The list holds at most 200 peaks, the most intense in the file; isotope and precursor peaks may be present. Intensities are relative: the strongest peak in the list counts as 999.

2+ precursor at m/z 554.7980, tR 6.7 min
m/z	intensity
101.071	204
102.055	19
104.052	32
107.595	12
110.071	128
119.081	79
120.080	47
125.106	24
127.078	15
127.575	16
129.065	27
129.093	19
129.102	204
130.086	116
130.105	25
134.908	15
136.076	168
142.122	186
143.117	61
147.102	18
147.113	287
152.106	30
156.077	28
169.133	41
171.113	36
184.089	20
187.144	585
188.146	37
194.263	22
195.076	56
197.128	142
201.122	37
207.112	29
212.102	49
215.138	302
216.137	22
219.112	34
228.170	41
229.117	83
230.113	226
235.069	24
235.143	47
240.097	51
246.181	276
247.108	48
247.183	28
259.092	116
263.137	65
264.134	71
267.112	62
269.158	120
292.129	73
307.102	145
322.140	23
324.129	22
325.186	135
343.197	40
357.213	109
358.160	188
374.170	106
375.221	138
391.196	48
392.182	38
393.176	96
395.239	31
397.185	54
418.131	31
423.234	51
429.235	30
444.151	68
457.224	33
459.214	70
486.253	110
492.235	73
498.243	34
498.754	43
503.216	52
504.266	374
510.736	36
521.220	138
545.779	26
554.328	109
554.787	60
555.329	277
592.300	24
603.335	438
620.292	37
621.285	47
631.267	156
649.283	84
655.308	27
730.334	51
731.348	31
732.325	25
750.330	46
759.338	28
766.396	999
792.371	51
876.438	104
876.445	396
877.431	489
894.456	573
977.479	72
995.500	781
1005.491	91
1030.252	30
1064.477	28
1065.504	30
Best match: ITQYVEEVK
How sure: 99%
Modifications: none | Theoretical neutral mass: 1107.5812 Da | Error: +0.2 ppm | Share of listed intensity explained: 70% | Bond coverage: 8 of 8 | Measured neutral mass: 1107.581 Da | Order taken from the database: none
Labelled peaks: 147.113 [y1+] | 246.181 [y2+] | 375.221 [y3+] | 504.266 [y4+] | 603.335 [y5+] | 766.396 [y6+] | 894.456 [y7+] | 995.500 [y8+] | 215.138 [b2+] | 343.197 [b3+] | 129.102 [y1-H2O+] | 130.086 [y1-NH3+] | 228.170 [y2-H2O+] | 357.213 [y3-H2O+] | 486.253 [y4-H2O+] | 876.445 [y7-H2O+] | 877.431 [y7-NH3+] | 197.128 [b2-H2O+] | 325.186 [b3-H2O+] | 187.144 [a2+] | 201.122 [int VE-CO] | 212.102 [int TQ-H2O] | 229.117 [int VE] | 230.113 [int TQ] | 235.143 [int YV-CO] | 259.092 [int EE] | 263.137 [int YV] | 264.134 [int QY-CO] | 292.129 [int QY] | 358.160 [int VEE] | 374.170 [int YVE-H2O] | 391.196 [int QYV] | 392.182 [int YVE] | 393.176 [int TQY] | 521.220 [int YVEE] | 101.071 [imm. Q] | 102.055 [imm. E] | 136.076 [imm. Y] | 130.105 [y1-H2O+ isotope] | 188.146 [a2+ isotope] | 247.183 [y2+ isotope]

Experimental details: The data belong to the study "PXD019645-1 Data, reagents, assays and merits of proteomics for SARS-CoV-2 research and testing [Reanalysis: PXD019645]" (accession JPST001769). For digestion, trypsin was used. Instrument | Orbitrap Fusion Lumos.